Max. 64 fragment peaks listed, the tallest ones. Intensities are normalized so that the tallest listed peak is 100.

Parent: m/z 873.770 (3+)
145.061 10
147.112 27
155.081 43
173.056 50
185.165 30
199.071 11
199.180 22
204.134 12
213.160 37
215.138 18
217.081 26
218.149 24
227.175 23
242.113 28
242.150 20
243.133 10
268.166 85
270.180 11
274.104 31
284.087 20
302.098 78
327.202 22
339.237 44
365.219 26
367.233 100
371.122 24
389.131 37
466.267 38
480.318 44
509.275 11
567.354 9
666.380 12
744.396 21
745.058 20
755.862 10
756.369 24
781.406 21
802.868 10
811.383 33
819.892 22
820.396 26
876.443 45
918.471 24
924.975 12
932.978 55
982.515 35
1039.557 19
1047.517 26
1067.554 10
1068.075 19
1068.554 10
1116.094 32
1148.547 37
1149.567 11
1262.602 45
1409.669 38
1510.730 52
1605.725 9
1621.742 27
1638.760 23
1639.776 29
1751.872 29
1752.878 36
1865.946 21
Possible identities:
- DGESPGLVIIQTFNTEHDSITFAK (99%)
Formula: C116H179N29O40 | Calculated monoisotopic mass: 2618.2864 Da | Matched intensity: 84% | Bond coverage: 20 of 23 | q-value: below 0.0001 | Protein match: Replication restart protein PriA (priA, A0A1Z3N3Z9) | Residues: 534-557 | Taxon: Bdellovibrio bacteriovorus | Residues the ladder does not order: D1-G2, G6-L7, S19-I20
Identified fragments:
internal PGLV: 367.233
internal PGL: 268.166
b3: 302.098
y16 2+: 932.978
y13: 1510.730
b2: 173.056
y15 2+: 876.443
y11: 1262.602
internal PGLVI: 480.318
internal PG: 155.081
y12: 1409.669
y4: 466.267
b4: 389.131
internal LV: 213.160
y10: 1148.547
y15 M+1: 1752.878
y17 2+: 982.515
y14-NH3 2+: 811.383
y20 2+: 1116.094
a3: 274.104
internal LV-CO: 185.165
y15: 1751.872
y14 M+1: 1639.776
internal SPG: 242.113
y14-NH3: 1621.742
y1: 147.112
internal ES: 217.081
y14 2+ M+1: 820.396
y9: 1047.517
y3: 365.219
y2: 218.149
y8: 918.471
b4-H2O: 371.122
y14: 1638.760
internal II: 227.175
internal II-CO: 199.180
y14 2+: 819.892
y7: 781.406
internal IQ: 242.150
b3-H2O: 284.087
internal IT: 215.138
y6: 666.380
internal ES-H2O: 199.071
internal GLV: 270.180
y19 2+: 1067.554
a2: 145.061
y13 2+: 755.862

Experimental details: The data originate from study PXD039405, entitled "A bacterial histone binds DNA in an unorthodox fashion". The sample: organism: Bdellovibrio bacteriovorus; material: cells; extract: whole cell extract; method: Q Exactive, HCD, 120 min gradient. The digesting enzyme was trypsin. Note that fragmentation was by HCD.